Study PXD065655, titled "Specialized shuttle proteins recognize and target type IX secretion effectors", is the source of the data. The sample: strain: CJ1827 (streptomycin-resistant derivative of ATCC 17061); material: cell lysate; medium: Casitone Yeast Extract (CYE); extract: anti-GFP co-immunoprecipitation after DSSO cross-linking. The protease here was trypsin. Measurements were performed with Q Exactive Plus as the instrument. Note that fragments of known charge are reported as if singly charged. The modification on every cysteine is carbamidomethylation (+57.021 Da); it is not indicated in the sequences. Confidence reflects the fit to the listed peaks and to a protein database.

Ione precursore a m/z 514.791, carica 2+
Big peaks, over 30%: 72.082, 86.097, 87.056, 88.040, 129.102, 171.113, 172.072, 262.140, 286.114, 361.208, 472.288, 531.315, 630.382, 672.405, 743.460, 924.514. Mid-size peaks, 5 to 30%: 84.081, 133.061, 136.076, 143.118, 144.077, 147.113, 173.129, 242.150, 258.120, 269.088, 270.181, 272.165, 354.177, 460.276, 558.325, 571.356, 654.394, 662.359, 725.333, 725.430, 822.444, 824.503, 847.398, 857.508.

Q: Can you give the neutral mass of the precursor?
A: The calculation (m/z − 1.00728) × 2 returns 1027.567 Da.

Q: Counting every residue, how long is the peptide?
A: It contains 10 residues.

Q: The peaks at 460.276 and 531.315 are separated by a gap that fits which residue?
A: The two peaks differ by 71.039; this matches alanine (A), residue mass 71.037.

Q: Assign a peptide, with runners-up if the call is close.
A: NGNIVAVVDK, confident

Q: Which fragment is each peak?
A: 147.113 is y1; 262.140 is y2; 361.208 is y3; 460.276 is y4; 531.315 is y5; 630.382 is y6; 743.460 is y7; 857.508 is y8; 172.072 is b2; 286.114 is b3; 129.102 is y1-18; 269.088 is b3-17; 87.056 is a1; 144.077 is a2; 258.120 is a3; 143.118 is internal-VA-28; 171.113 is internal-VA; 270.181 is internal-VAV; 72.082 is Imm-V; 84.081 is Imm-K-17; 86.097 is Imm-L/I; 88.040 is Imm-D

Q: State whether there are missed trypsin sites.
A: No missed sites.

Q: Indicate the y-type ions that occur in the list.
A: y1, y2, y3, y4, y5, y6, y7 and y8.

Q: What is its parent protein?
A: Peptidoglycan-binding protein (BKM63_12800, A0A1J7BRU3), residues 495 to 504; it is shared, with other genes numbering 1.